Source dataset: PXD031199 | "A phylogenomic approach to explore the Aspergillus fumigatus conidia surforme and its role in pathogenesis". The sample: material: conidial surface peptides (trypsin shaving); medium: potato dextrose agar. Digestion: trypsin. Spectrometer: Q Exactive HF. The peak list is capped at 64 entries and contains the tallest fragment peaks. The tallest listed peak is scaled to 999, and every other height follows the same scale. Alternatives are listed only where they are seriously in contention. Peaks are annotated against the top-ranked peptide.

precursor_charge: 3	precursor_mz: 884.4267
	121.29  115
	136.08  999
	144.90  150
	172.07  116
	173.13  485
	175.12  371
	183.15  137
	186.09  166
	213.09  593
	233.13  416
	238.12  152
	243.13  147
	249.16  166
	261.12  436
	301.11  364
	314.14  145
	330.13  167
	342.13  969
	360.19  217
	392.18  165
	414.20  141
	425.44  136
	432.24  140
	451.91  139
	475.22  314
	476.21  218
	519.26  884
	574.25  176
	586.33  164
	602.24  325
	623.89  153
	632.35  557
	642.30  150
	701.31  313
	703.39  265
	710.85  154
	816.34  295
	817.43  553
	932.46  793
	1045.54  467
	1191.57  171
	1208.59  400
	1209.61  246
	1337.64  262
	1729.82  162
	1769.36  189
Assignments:
m/z 136.08: immonium Y
m/z 173.13: a2+
m/z 175.12: y1+
m/z 186.09: internal-GQ
m/z 213.09: internal-PD
m/z 233.13: internal-PY-CO
m/z 243.13: internal-LE
m/z 261.12: internal-PY
m/z 301.11: internal-DGQ
m/z 342.13: internal-PDE
m/z 360.19: internal-PYV
m/z 432.24: y3+
m/z 475.22: internal-PYVD
m/z 519.26: y4+
m/z 632.35: y5+
m/z 701.31: internal-PDEPYV
m/z 703.39: y6+
m/z 817.43: y7+
m/z 932.46: y8+
m/z 1045.54: y9+
m/z 1191.57: y10-NH3+
m/z 1208.59: y10+
m/z 1337.64: y11+
ID: SLPDEPYVDGQLEYLDNAISWAR
Posterior probability: 90%
Modifications: none; Bond coverage: 10 of 22; Cleavage: one end was not made by the enzyme; Residues the ladder does not order: S1-L12, W21-A22